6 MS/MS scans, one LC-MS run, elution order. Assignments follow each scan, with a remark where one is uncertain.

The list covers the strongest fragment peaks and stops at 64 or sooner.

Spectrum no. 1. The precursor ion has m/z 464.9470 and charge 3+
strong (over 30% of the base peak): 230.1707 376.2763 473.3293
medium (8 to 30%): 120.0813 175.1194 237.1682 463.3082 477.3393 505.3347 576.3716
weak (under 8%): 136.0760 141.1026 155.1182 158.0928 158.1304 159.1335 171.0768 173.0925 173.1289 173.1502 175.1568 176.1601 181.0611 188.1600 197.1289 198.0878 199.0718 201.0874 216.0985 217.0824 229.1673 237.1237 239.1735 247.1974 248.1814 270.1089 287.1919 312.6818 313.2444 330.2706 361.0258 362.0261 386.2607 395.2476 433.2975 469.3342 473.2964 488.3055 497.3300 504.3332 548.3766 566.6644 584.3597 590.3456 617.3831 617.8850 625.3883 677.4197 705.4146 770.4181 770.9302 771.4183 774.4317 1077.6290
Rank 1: K(+229.16)FAESQPK(+229.16)
Match confidence: likely
Could also be: n/a
Peak assignments: 120.0813: imm(F) | 173.0925: int. AE-CO | 198.0878: int. SQ-H2O | 199.0718: int. ES-H2O | 201.0874: int. AE | 216.0985: int. SQ | 217.0824: int. ES | 230.1707: tag ion | 237.1682: y2^2 | 330.2706: a1 | 376.2763: y1 | 473.3293: y2 | 477.3393: a2 | 488.3055: b2-NH3 | 505.3347: b2 | 548.3766: a3 | 576.3716: b3 | 584.3597: y3-NH3 | 677.4197: a4 | 705.4146: b4 | 774.4317: b5-H2O

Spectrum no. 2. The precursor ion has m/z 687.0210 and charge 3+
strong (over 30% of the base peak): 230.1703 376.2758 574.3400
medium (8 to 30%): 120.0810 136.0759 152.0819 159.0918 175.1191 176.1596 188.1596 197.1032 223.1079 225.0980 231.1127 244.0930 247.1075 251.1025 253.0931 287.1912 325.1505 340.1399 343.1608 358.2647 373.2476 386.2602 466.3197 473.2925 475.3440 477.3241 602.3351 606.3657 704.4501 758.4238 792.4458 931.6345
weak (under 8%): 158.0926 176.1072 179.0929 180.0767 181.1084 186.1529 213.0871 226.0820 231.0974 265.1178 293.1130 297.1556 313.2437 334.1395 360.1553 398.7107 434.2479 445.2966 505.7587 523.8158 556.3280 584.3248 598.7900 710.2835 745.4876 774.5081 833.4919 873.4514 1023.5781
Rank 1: HDGK(+229.16)EVDEGAWETK(+229.16)
Match confidence: confident
Could also be: n/a
Peak assignments: 159.0918: imm(W) | 225.0980: a2 | 230.1703: tag ion | 253.0931: b2 | 358.2647: y1-H2O | 376.2758: y1 | 398.7107: b5^2 | 477.3241: y2 | 505.7587: b7^2 | 598.7900: b9^2 | 606.3657: y3 | 792.4458: y4

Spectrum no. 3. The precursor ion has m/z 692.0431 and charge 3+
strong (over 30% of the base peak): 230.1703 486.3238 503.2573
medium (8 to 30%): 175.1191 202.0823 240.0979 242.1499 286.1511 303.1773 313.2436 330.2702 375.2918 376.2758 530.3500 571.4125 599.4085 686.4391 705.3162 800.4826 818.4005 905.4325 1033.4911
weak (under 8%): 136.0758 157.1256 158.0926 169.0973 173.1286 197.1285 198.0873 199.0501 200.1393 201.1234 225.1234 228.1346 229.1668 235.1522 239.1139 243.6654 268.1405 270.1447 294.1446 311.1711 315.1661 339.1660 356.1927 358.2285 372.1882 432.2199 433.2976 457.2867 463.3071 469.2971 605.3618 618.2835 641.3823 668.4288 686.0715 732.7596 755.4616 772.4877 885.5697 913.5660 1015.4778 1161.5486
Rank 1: K(+229.16)QISNLQQSISDAEQR
Match confidence: probable
Could also be: (+229.16)-KQISNLQQSISDAEQR (unlikely)
Peak assignments (first sequence): 158.0926: y1-NH3 | 173.1286: int. IS-CO | 175.1191: y1 | 200.1393: int. NL-CO | 201.1234: int. IS | 202.0823: int. SN | 228.1346: int. NL | 230.1703: tag ion | 235.1522: b2-NH3^2 | 242.1499: int. QI | 243.6654: b2^2 | 286.1511: y2-NH3 | 303.1773: y2 | 315.1661: int. ISN | 330.2702: a1 | 356.1927: int. NLQ | 432.2199: y3 | 457.2867: b6^2 | 469.2971: b2-NH3 | 486.3238: b2 | 503.2573: y4 | 571.4125: a3 | 599.4085: b3 | 618.2835: y5 | 668.4288: b4-H2O | 686.4391: b4 | 705.3162: y6 | 772.4877: a5 | 800.4826: b5 | 818.4005: y7 | 885.5697: a6 | 905.4325: y8 | 913.5660: b6 | 1015.4778: y9-H2O | 1033.4911: y9 | 1161.5486: y10

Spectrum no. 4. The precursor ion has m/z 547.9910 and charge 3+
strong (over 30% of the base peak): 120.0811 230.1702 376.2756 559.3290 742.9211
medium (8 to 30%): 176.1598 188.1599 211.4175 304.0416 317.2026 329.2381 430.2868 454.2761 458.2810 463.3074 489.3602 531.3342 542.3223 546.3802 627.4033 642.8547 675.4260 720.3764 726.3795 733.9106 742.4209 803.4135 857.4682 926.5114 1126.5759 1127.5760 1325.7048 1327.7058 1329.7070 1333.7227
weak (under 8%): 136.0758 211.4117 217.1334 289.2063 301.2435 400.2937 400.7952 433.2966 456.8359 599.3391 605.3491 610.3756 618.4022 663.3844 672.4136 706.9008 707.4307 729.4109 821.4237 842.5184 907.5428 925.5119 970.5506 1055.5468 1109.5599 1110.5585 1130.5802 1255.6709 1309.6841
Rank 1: unassigned

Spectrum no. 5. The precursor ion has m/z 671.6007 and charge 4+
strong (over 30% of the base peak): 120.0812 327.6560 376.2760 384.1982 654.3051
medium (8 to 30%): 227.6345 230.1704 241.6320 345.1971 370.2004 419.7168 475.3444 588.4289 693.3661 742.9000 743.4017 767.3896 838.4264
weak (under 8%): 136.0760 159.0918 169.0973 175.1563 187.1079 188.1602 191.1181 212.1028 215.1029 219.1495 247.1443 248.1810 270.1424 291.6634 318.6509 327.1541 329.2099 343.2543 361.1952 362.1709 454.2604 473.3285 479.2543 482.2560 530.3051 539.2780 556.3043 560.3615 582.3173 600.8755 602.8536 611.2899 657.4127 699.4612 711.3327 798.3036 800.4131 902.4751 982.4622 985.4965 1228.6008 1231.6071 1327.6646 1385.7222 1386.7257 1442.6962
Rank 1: (+229.16)-DHGDLAFVDVPNDSSFQIVK(+229.16) and a sodium ion in place of a proton (+21.982 Da), position not fixed by the fragments
Match confidence: probable
Could also be: n/a
Peak assignments: 120.0812: imm(F) | 187.1079: int. VD-CO | 212.1028: int. PN | 215.1029: int. VD | 219.1495: int. FV-CO | 230.1704: tag ion | 241.6320: b2^2 | 247.1443: int. FV | 270.1424: b3^2 | 318.6509: b4-H2O^2 | 327.6560: b4^2 | 345.1971: b1 | 362.1709: int. FVD | 376.2760: y1 | 384.1982: b5^2 | 419.7168: b6^2 | 454.2604: a2 | 475.3444: y2 | 482.2560: b2 | 539.2780: b3 | 588.4289: y3 | 654.3051: b4 | 693.3661: y10^2 | 699.4612: y4-NH3 | 742.9000: y11^2 | 743.4017: y11^2 13C | 767.3896: b5 | 800.4131: y12^2 | 838.4264: b6 | 985.4965: b7 | 1385.7222: y10 | 1386.7257: y10 13C

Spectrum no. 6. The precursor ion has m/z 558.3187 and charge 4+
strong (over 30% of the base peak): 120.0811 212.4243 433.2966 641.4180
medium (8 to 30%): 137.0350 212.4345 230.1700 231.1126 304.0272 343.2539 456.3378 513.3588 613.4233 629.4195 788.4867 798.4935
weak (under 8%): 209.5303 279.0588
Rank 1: (+229.16)-ILGLGDLGC(+57.02)NGMGIPVGK(+229.16) isolated at M+1
Match confidence: probable
Could also be: n/a
Peak assignments: 230.1700: tag ion | 343.2539: b1 | 433.2966: y2 | 456.3378: b2 | 513.3588: b3 | 629.4195: y4 | 798.4935: b6

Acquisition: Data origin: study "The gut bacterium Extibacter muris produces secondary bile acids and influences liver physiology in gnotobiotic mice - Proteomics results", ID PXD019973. The sample was sourced from Mus musculus. Conditions of this sample: material: liver. Digestion was done with trypsin. Instrument = Q Exactive HF.